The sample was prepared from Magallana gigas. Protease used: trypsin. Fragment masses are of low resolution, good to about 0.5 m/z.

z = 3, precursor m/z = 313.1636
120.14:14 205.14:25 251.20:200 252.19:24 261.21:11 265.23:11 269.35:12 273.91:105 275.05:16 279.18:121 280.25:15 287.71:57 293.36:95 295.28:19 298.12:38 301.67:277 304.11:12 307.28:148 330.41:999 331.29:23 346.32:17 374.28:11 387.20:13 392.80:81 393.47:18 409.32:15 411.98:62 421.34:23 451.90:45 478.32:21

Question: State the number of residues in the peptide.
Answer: Peptide length = 7 residues.

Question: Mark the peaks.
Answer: y3²⁺ 205.14 | a2 251.20 | y4²⁺ 273.91 | b2 279.18 | p-H2O³⁺ 307.28 | y5²⁺ 330.41 | y6²⁺ 411.98

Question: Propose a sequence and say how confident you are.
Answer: DYLHYVK
Confidence: firm
Could also be: none in contention

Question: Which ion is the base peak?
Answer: The ion at m/z 330.41 is y5²⁺, corresponding to the last 5 residues (LHYVK), charge 2+.